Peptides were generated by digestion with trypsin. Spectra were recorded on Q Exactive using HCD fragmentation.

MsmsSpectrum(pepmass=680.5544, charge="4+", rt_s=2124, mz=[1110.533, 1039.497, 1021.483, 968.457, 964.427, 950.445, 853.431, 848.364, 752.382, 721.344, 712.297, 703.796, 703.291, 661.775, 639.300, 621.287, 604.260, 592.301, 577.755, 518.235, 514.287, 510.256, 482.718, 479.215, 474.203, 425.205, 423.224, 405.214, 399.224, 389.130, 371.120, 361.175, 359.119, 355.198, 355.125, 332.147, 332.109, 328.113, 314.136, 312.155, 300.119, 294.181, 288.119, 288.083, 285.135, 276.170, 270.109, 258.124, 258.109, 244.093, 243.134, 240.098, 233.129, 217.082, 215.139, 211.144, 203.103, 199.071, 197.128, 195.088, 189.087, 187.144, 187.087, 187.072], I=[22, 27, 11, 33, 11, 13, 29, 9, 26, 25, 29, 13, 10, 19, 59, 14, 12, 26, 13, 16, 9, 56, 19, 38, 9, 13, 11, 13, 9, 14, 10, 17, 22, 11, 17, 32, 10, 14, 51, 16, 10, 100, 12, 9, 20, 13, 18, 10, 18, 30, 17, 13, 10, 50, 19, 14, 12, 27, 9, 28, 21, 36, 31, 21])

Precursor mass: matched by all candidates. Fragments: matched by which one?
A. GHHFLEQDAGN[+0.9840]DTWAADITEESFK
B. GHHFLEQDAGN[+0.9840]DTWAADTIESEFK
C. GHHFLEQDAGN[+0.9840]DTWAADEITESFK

(B)

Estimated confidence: very likely, 95%
Identified fragments:
187.07	internal-DA
187.14	internal-TI-CO
189.09	internal-DT-CO
195.09	b2
197.13	internal-TI-H2O
199.07	internal-DT-H2O
215.14	internal-TI
217.08	internal-DT
240.10	internal-EQ-H2O
243.13	internal-LE
244.09	internal-QD
258.11	internal-EQ
258.12	internal-WA
270.11	internal-ADT-H2O
276.17	y2-H2O
285.14	internal-HF
288.08	internal-GN[+0.9840]D
288.12	internal-ADT
294.18	y2
314.14	b3-H2O
332.11	internal-N[+0.9840]DT
332.15	b3
359.12	internal-DAGN[+0.9840]
361.18	b6++
389.13	internal-GN[+0.9840]DT
405.21	y3-H2O
423.22	y3
425.21	b7++
474.20	b8-NH3++
479.22	b4
482.72	b8++
510.26	y4
518.24	b9++
592.30	b5
604.26	b11++
621.29	y5-H2O
639.30	y5
661.78	b12++
703.29	b13-H2O++
703.80	b13-H2O++ isotope
712.30	b13++
721.34	b6
752.38	y6
853.43	y7
950.45	y8-H2O
964.43	b8
968.46	y8
1021.48	y9-H2O
1039.50	y9
1110.53	y10